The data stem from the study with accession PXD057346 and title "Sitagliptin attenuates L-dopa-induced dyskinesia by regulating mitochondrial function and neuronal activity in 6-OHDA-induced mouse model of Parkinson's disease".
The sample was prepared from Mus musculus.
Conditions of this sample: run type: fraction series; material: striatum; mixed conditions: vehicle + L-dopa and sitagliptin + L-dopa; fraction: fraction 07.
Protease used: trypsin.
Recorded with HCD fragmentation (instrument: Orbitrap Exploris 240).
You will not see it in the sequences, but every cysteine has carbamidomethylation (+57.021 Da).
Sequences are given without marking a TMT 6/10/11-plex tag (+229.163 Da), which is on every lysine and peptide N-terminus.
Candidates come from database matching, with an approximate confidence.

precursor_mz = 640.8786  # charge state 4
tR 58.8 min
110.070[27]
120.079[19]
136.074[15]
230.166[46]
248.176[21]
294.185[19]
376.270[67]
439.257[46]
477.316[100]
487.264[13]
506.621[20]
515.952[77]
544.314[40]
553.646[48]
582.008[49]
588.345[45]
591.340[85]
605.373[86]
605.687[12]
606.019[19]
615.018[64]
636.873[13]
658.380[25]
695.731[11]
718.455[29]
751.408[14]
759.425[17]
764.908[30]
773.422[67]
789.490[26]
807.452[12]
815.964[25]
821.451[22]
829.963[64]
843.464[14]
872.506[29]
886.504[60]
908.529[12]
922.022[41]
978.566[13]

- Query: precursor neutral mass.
  Subtract 1.00728 from the m/z and multiply the result by 4: 2559.485 Da.

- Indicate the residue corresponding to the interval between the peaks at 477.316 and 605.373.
  The observed gap, 128.057, agrees with the residue mass of glutamine (Q), 128.059.

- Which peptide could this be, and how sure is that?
  QELSRKDTELLALQTK (0.99)

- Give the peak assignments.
  230.166 cleaved tag | 294.185 y3-18^2+ | 376.270 y1 | 439.257 b7^3+ | 477.316 y2 | 487.264 b2 | 515.952 b9^3+ | 553.646 b10^3+ | 588.345 y3-17 | 591.340 b11^3+ | 605.373 y3 | 615.018 b12^3+ | 658.380 b7^2+ | 718.455 y4 | 764.908 b9-17^2+ | 773.422 b9^2+ | 789.490 y5 | 821.451 b10-17^2+ | 829.963 b10^2+ | 886.504 b11^2+ | 922.022 b12^2+ | 978.566 b13^2+

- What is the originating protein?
  ELKS/Rab6-interacting/CAST family member 1 (Erc1, Q99MI1), residues 473 to 488.

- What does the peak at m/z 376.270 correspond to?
  m/z 376.270, ion y1, the last residue (K), charge 1+.